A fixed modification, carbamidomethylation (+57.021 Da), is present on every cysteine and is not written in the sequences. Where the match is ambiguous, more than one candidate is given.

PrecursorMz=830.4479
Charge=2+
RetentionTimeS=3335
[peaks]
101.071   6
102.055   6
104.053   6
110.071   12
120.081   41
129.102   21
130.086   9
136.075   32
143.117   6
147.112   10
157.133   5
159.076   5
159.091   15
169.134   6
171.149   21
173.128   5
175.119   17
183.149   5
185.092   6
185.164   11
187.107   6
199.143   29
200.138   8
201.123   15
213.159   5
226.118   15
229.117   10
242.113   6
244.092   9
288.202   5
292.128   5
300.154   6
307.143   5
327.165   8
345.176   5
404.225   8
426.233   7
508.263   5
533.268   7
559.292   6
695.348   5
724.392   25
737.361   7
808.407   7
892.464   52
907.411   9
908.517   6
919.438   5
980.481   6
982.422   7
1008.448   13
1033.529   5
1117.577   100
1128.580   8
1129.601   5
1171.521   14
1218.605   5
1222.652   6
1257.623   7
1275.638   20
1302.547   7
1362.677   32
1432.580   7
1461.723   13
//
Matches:
* VVVSGTPQPSLSWFR, 0.99
Molecular formula: C77H118N20O21; Calculated monoisotopic mass: 1658.8780 Da; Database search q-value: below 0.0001; Source protein: Striated muscle-specific serine/threonine-protein kinase (Speg, Q62407); Organism: Mus musculus; Precursor neutral mass: 1658.881 Da; Stretches of unproven order: P7-Q8, P9-S12, W13-F14
Interpreted peaks: 1117.577 [y9] | 892.464 [y7] | 120.081 [imm. F] | 1362.677 [y12] | 199.143 [b2] | 171.149 [a2] | 1275.638 [y11] | 175.119 [y1] | 159.091 [imm. W] | 226.118 [internal-PQ] | 201.123 [internal-SL] | 1461.723 [y13] | 327.165 [internal-TPQ] | 1257.623 [y11-18] | 426.233 [internal-QPSL] | 101.071 [imm. Q] | 185.092 [internal-PS] | 559.292 [y9^2] | 187.107 [internal-VS] | 173.128 [internal-SL-28] | 345.176 [internal-VSGT] | 508.263 [y3] | 159.076 [internal-GT] | 1218.605 [y10]

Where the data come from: The sample was prepared from Mus musculus. The study characterises a CRISPR-edited mouse carrying the titin A178D missense variant, which is linked to non-compaction and dilated cardiomyopathy, to find the disease mechanism. Unsupervised proteomics compared hearts from wild-type and homozygous A178D littermates, with the myofilament and cytoplasmic protein fractions analysed separately. Recorded for this sample: material: heart. Digestion protease: trypsin. Mass spectrometer: Q Exactive.